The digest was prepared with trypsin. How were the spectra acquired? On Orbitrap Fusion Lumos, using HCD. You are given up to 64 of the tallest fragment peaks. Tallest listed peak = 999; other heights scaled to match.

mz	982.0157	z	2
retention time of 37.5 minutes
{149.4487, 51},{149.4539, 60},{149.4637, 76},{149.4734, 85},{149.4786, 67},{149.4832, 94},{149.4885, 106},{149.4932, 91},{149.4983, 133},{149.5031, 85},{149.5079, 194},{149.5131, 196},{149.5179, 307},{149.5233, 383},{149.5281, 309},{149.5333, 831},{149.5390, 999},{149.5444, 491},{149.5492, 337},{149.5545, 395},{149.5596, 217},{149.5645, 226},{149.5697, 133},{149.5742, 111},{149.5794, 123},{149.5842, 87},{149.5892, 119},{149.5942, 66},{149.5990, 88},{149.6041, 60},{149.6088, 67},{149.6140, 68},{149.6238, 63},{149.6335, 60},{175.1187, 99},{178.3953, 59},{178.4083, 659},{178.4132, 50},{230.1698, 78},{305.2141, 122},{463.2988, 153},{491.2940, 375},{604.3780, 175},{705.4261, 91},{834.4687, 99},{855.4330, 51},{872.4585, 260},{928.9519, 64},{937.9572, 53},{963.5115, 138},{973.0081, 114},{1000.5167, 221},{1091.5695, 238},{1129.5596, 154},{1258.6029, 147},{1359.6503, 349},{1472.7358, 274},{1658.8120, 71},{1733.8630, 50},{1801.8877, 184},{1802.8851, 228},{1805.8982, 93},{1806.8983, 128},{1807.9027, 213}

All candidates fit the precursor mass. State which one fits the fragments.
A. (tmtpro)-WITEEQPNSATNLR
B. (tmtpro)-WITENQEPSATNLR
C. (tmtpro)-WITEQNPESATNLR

A, sequence (tmtpro)-WITEEQPNSATNLR. Matches (b and y ions) = 13 for A, 9 for B and 9 for C.

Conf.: 99%
Marked peaks: 175.1187 (y1), 305.2141 (tag ion), 463.2988 (a1), 491.2940 (b1), 604.3780 (b2), 705.4261 (b3), 834.4687 (b4), 855.4330 (y8-NH3), 872.4585 (y8), 963.5115 (b5), 973.0081 (precursor-H2O++), 1000.5167 (y9), 1091.5695 (b6), 1129.5596 (y10), 1258.6029 (y11), 1359.6503 (y12), 1472.7358 (y13), 1658.8120 (b12-NH3)